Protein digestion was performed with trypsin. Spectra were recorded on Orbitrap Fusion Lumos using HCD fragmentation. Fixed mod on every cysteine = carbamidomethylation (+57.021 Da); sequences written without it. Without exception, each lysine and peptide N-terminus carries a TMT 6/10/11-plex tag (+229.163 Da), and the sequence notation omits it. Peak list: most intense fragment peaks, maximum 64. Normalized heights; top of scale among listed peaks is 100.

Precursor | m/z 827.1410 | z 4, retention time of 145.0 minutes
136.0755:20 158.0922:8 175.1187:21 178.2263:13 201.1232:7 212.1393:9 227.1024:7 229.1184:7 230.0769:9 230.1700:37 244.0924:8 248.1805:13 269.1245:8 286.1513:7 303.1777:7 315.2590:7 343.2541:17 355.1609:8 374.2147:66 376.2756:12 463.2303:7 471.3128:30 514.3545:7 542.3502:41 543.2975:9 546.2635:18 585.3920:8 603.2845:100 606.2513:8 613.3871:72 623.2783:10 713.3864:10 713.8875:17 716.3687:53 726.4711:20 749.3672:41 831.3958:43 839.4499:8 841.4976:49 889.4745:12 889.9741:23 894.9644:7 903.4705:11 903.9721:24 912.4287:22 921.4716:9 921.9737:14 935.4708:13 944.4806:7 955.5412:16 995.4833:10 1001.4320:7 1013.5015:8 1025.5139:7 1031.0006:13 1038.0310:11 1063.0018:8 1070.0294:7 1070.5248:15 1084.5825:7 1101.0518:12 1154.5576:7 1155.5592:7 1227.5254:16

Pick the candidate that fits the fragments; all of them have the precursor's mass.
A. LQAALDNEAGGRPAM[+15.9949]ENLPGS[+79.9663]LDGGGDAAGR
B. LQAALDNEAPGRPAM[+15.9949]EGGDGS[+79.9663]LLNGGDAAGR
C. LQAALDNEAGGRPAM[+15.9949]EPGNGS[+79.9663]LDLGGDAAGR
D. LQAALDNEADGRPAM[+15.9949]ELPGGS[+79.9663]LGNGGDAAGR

Choose C, LQAALDNEAGGRPAM[+15.9949]EPGNGS[+79.9663]LDLGGDAAGR. Matches among the b and y ions: 15 for A, 14 for B, 18 for C and 13 for D.

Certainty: 0.99
Annotation:
158.0922: y1-NH3
175.1187: y1
201.1232: int LD-CO
227.1024: int EP
229.1184: int LD
230.0769: int DN
230.1700: tag ion
244.0924: int NE
269.1245: int PGN
286.1513: y3-NH3
303.1777: y3
315.2590: a1
343.2541: b1
374.2147: y4
471.3128: b2
514.3545: a3
542.3502: b3
546.2635: y6
585.3920: a4
603.2845: y7
613.3871: b4
713.3864: b12^2
713.8875: b12^2 iso1
716.3687: y8
726.4711: b5
831.3958: y9
841.4976: b6
935.4708: b16^2
944.4806: y10
955.5412: b7
1013.5015: y11-H3PO4
1070.5248: y12-H3PO4
1084.5825: b8